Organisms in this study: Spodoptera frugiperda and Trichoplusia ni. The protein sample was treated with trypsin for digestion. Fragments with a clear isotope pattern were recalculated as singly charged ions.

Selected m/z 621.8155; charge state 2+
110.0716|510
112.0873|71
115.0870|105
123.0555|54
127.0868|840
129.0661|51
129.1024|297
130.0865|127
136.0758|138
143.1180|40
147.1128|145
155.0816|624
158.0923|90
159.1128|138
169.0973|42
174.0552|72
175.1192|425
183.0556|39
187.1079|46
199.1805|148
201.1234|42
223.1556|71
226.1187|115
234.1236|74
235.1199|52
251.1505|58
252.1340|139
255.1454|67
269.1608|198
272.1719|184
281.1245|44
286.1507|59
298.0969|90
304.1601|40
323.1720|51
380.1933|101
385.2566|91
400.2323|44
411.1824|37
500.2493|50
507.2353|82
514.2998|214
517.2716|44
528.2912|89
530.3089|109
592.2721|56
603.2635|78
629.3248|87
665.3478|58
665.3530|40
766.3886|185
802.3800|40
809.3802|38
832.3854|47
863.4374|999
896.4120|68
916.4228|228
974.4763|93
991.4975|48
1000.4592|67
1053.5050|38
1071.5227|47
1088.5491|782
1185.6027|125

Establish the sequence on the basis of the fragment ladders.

The precursor m/z of 621.8155 at charge 2+ translates to a neutral mass of 1241.616 Da.

Take water plus a proton (19.018) as the start and read the y series from the C-terminus:
y1 175.1192: +156.1014 = R
y2 272.1719: +97.0527 = P
y3 385.2566: +113.0847 = L/I
y4 514.2998: +129.0432 = E
y5 629.3248: +115.0250 = D
y6 766.3886: +137.0638 = H
y7 863.4374: +97.0488 = P
y8 991.4975: +128.0601 = Q
y9 1088.5491: +97.0516 = P
y10 1185.6027: +97.0536 = P
Step from the final y ion to the whole peptide (MH+): 57.02 = G

b ions, from the N-terminus, starting at a proton (1.007):
b2 155.0816: +154.0743 = a gap, perhaps G + P
b3 252.1340: +97.0524 = P
b4 380.1933: +128.0593 = Q

The peptide matched here is GPPQPHDELPR; its mass is calculated as 1241.615 Da. The ladders do not distinguish L from I.

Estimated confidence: 99%
What each peak is:
110.07,imm H
112.09,imm R-NH3
127.09,a2
155.08,b2
158.09,y1-NH3
175.12,y1
226.12,internal-PQ
234.12,b3-H2O
235.12,internal-PH
252.13,b3
255.15,y2-NH3
272.17,y2
323.17,internal-PPQ
380.19,b4
385.26,y3
514.30,y4
592.27,internal-PHDEL
629.32,y5
766.39,y6
863.44,y7
974.48,y8-NH3
991.50,y8
1071.52,y9-NH3
1088.55,y9
1185.60,y10